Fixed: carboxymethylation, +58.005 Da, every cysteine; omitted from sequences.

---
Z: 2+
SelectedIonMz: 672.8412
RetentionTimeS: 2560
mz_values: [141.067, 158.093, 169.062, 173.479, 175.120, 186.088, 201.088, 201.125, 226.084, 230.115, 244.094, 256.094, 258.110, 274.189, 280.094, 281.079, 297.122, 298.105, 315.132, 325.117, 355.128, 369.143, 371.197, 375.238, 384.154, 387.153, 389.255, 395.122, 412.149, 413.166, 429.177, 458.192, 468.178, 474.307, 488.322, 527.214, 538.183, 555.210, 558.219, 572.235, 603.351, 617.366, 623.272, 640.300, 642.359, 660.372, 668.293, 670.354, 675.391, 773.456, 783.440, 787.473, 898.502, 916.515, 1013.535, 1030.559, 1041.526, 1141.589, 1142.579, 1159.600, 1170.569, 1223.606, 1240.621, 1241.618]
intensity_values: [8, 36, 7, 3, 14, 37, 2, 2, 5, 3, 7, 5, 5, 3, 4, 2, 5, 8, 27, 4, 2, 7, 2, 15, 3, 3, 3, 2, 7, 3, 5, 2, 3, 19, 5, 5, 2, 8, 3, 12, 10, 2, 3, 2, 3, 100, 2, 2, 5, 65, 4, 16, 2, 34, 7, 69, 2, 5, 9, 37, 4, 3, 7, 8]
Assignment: NAENE[Methyl]LGEVTVR [0.90]
Elemental formula: C55H93N17O22
Share of listed intensity explained: 84%
Cleavages seen: 10 of 11
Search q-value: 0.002
Observed mass: 1343.668 Da
Residues whose order the peaks leave open: N1-A2
Peak assignments:
175.12,y1
274.19,y2
375.24,y3
474.31,y4
603.35,y5
660.37,y6
773.46,y7
916.52,y8
1030.56,y9
1159.60,y10
186.09,b2
315.13,b3
429.18,b4
572.24,b5
1170.57,b11
642.36,y6-H2O
898.50,y8-H2O
1013.54,y9-NH3
1141.59,y10-H2O
1142.58,y10-NH3
169.06,b2-NH3
297.12,b3-H2O
298.11,b3-NH3
412.15,b4-NH3
555.21,b5-NH3
668.29,b6-NH3
158.09,a2
201.09,int AE
201.13,int VT
226.08,int EN-H2O
230.12,int NE[Methyl]-CO
244.09,int EN
258.11,int NE[Methyl]
369.14,int ENE[Methyl]-H2O
371.20,int NE[Methyl]L
387.15,int ENE[Methyl]
458.19,int AENE[Methyl]

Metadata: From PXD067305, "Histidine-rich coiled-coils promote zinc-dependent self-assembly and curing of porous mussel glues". Taxon: Mytilus edulis. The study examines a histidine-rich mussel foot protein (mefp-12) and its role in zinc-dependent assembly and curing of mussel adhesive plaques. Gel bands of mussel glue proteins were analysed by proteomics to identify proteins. Digest: trypsin. Mass spectrometer used: Orbitrap Fusion.